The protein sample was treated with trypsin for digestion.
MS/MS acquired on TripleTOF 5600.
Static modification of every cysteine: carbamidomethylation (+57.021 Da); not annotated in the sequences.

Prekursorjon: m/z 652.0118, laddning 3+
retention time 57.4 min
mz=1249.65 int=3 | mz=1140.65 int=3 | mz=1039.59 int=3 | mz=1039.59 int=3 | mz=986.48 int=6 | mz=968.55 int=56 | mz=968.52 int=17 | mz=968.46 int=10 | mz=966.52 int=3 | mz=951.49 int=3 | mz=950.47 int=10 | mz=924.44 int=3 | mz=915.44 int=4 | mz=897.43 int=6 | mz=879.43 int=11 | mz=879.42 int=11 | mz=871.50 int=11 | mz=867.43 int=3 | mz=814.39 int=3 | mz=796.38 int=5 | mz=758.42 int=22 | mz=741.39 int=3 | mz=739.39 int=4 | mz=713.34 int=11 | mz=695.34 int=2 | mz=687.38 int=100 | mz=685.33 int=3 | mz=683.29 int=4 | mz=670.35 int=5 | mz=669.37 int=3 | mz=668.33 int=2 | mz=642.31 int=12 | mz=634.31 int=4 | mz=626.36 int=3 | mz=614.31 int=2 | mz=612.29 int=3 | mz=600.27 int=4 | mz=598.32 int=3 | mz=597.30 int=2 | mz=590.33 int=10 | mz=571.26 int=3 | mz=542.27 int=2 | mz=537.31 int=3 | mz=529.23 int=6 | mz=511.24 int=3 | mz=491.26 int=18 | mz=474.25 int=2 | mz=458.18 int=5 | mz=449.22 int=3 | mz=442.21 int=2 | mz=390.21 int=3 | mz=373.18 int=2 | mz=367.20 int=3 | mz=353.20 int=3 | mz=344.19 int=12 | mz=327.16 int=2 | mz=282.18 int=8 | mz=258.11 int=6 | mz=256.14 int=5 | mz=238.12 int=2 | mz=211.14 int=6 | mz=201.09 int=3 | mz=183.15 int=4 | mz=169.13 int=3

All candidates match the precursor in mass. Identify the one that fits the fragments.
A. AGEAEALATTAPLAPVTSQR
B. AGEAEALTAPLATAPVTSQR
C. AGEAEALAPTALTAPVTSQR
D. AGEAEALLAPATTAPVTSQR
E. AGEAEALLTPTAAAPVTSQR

A fits best. Count the b and y ions that match: 18 for A, 12 for B, 11 for C, 10 for D and 10 for E.

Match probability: 0.99
Ion assignments:
* 183.15 = int(PL-CO)
* 201.09 = int(EA)
* 211.14 = int(PL)
* 258.11 = b(3)
* 282.18 = int(APL)
* 344.19 = y(6)^2
* 373.18 = y(3)-NH3
* 390.21 = y(3)
* 458.18 = b(5)
* 491.26 = y(4)
* 529.23 = b(6)
* 590.33 = y(5)
* 614.31 = a(7)
* 642.31 = b(7)
* 669.37 = y(6)-H2O
* 670.35 = y(6)-NH3
* 687.38 = y(6)
* 695.34 = b(8)-H2O
* 713.34 = b(8)
* 741.39 = y(7)-NH3
* 758.42 = y(7)
* 796.38 = b(9)-H2O
* 814.39 = b(9)
* 871.50 = y(8)
* 897.43 = b(10)-H2O
* 915.44 = b(10)
* 968.46 = b(11)-H2O
* 968.55 = y(9)
* 986.48 = b(11)
* 1039.59 = y(10)
* 1140.65 = y(11)
* 1249.65 = b(14)-H2O